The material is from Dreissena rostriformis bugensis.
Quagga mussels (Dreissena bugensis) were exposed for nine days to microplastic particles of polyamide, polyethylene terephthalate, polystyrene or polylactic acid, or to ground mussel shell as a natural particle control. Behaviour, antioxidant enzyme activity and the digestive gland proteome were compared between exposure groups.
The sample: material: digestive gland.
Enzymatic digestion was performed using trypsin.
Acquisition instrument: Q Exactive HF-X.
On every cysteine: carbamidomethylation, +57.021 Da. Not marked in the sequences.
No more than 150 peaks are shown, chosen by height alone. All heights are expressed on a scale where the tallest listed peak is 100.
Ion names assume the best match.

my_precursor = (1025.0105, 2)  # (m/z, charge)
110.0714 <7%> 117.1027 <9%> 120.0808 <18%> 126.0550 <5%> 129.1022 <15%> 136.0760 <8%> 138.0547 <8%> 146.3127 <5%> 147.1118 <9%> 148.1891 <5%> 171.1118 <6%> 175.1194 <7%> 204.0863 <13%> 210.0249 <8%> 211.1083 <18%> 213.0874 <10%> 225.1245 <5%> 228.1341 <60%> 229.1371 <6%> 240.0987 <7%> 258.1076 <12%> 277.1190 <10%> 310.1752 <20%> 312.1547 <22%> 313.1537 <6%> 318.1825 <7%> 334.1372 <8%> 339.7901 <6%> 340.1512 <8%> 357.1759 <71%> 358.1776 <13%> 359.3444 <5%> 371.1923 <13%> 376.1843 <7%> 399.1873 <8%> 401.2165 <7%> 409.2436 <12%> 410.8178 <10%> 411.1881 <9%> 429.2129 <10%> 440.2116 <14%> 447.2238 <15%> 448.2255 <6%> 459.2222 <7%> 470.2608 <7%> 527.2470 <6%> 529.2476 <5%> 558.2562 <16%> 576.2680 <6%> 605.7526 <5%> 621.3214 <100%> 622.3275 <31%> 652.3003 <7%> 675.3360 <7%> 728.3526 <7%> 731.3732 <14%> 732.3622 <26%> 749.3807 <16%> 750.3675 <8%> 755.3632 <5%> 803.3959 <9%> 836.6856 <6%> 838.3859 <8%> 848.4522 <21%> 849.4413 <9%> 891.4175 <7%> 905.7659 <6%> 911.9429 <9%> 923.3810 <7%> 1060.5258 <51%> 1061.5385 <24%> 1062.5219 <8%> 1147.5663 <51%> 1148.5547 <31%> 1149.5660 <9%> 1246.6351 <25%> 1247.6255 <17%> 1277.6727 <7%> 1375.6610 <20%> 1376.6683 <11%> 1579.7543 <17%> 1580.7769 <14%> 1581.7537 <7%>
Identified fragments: 147.1118 -> y1, 310.1752 -> y2, 409.2436 -> y3, 621.3214 -> y5, 749.3807 -> y6, 848.4522 -> y7, 1060.5258 -> y9, 1147.5663 -> y10, 1246.6351 -> y11, 1375.6610 -> y12, 1579.7543 -> y14, 228.1341 -> b2, 357.1759 -> b3, 470.2608 -> b4, 803.3959 -> b7, 129.1022 -> y1-H2O, 731.3732 -> y6-H2O, 732.3622 -> y6-NH3, 211.1083 -> b2-NH3, 340.1512 -> b3-NH3, 171.1118 -> internal LG, 213.0874 -> internal PD, 240.0987 -> internal QE-H2O, 258.1076 -> internal QE, 277.1190 -> internal FE, 312.1547 -> internal PDV, 318.1825 -> internal LGF, 334.1372 -> internal GFE, 358.1776 -> internal FEV-H2O, 371.1923 -> internal QEL, 376.1843 -> internal FEV, 399.1873 -> internal VSPD, 440.2116 -> internal PDVQ, 447.2238 -> internal ELGF, 120.0808 -> immonium F, 136.0760 -> immonium Y, 229.1371 -> b2 13C, 448.2255 -> internal ELGF 13C, 622.3275 -> y5 13C, 1061.5385 -> y9 13C, 1376.6683 -> y12 13C
Best hit: VQELGFEVSPDVQPDVYK - confident
Mods: none | Elemental formula: C93H141N21O31 | Monoisotopic mass: 2048.0102 Da | Precursor mass error: -1.8 ppm | Intensity explained: 70% | Backbone bonds with an ion: 13 of 17 | Observed mass: 2048.006 Da | Order taken from the database: V1-Q2, G5-F6, P10-D11, P14-D15